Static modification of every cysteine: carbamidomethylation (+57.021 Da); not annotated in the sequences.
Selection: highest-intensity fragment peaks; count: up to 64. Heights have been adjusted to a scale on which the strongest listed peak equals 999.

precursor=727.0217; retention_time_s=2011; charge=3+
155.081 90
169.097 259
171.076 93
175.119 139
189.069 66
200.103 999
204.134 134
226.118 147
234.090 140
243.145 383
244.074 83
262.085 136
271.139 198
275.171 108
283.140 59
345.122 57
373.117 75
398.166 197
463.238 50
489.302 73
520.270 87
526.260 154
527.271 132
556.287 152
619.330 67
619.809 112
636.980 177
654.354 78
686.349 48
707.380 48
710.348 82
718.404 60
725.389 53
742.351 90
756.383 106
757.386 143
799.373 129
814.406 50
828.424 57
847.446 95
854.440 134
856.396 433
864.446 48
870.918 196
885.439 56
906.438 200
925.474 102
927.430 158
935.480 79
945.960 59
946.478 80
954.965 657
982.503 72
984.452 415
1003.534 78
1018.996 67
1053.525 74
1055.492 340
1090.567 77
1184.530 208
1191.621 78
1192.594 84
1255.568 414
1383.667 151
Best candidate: AAGAPAGGDKKAEAGAGGGEFSFR
Assignment confidence: 0.99
Next best: none found
Calculated mass: 2178.0454 Da | Mass error: -1.0 ppm | Share of listed intensity explained: 66% | Bonds covered: 17 of 23 | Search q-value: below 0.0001 | Source protein: Plectin/eS10 N-terminal domain-containing protein (DPMN_001113, A0A9D4MJB4) | Protein's organism: Dreissena polymorpha | Measured neutral mass: 2178.043 Da
Explained peaks: 169.097 = internal-AP; 175.119 = y1; 200.103 = b3; 226.118 = internal-GAP; 243.145 = a4; 271.139 = b4; 283.140 = internal-PAGG; 398.166 = internal-PAGGD; 526.260 = internal-PAGGDK; 556.287 = y4; 710.348 = b18-H2O++; 742.351 = y6; 756.383 = y15++; 799.373 = y7; 856.396 = y8; 870.918 = y18++; 906.438 = y19++; 927.430 = y9; 945.960 = y20-H2O++; 954.965 = y20++; 984.452 = y10; 1018.996 = y22++; 1055.492 = y11; 1184.530 = y12; 1255.568 = y13; 1383.667 = y14
Further peaks fit a co-eluting peptide: CTEQAM(ox)EVTLAGK (2+, m/z 727.34): 204.134 = y2; 262.085 = b2; 275.171 = y3; 489.302 = y5; 864.446 = y8; 935.480 = y9; 1192.594 = y11

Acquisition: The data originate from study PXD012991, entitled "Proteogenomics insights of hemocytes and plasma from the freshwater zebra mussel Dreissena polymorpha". Species of origin: Dreissena polymorpha. Protease: trypsin. Mass spectrometer: Q Exactive.